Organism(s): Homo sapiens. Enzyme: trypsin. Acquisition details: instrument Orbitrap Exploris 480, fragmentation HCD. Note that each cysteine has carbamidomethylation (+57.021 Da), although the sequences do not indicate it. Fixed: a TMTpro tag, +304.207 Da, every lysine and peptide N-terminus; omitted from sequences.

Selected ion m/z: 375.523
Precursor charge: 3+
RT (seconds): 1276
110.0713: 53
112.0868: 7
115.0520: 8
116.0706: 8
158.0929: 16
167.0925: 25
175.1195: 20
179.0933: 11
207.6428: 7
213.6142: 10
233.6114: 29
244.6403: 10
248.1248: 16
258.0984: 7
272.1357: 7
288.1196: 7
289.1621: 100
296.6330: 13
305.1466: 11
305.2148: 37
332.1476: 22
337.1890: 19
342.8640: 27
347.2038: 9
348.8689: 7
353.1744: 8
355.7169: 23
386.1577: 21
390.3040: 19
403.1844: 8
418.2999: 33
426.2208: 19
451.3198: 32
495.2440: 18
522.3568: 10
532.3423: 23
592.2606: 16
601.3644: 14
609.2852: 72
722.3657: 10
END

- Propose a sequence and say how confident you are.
  LNS(+79.97)HGGR
Match confidence: secure

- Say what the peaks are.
  175.1195 y1 | 289.1621 y3 | 426.2208 y4 | 213.6142 y4 2+ | 418.2999 b1 | 532.3423 b2 | 158.0929 y1-NH3 | 272.1357 y3-NH3 | 495.2440 y5-H3PO4 | 248.1248 y5-H3PO4 2+ | 609.2852 y6-H3PO4 | 305.1466 y6-H3PO4 2+ | 601.3644 b3-H3PO4 | 390.3040 a1 | 342.8640 prec-H3PO4 3+ | 115.0520 int(GG) | 110.0713 immonium H | 112.0868 immonium R-NH3 | 305.2148 whole tag

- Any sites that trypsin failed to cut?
  No missed cleavages.

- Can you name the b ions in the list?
  b1 and b2.

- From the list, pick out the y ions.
  y1, y3 and y4.

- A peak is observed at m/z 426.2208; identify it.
  The peak at m/z 426.2208 is y4: the last 4 residues (HGGR), charge 1+.